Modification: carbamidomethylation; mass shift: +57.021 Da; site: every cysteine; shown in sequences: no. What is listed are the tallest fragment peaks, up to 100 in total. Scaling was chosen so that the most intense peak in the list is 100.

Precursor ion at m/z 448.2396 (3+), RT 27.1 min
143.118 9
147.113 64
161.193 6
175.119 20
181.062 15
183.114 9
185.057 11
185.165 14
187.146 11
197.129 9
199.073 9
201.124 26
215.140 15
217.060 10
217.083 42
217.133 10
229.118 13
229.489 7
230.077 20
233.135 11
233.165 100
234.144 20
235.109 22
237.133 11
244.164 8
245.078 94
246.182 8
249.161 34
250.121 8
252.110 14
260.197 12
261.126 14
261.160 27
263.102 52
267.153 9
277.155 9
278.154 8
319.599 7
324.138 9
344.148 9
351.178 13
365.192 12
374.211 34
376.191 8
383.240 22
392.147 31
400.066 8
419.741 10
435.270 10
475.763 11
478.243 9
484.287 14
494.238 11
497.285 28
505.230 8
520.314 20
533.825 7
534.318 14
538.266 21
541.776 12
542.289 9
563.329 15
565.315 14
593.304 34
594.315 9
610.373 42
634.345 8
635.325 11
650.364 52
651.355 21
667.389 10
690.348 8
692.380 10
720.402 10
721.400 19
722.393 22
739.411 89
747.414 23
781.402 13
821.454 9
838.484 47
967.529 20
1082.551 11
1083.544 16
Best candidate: LFDEVELNHVK (99%)
Formula: C61H95N15O19; Cleavages seen: 9 of 10; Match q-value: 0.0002; Residues whose order the peaks leave open: L1-F2
Peak annotations: 147.113 y_1 | 246.182 y_2 | 383.240 y_3 | 497.285 y_4 | 610.373 y_5 | 739.411 y_6 | 838.484 y_7 | 419.741 y_7++ | 967.529 y_8 | 1082.551 y_9 | 541.776 y_9++ | 261.160 b_2 | 376.191 b_3 | 505.230 b_4 | 721.400 y_6-H2O | 722.393 y_6-NH3 | 821.454 y_7-NH3 | 233.165 a_2 | 344.148 int DEV | 351.178 int NHV | 365.192 int LNH | 392.147 int FDE | 494.238 int ELNH

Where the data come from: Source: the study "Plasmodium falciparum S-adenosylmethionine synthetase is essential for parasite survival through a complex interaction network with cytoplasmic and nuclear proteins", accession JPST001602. Experimental condition: organism: Plasmodium falciparum; strain: NF54; extract: streptavidin pull-down of biotinylated proteins; method: nanoLC-MS/MS Orbitrap Exploris 480 DDA positive mode. The proteins had been digested by trypsin. Tandem mass spectra were obtained by HCD.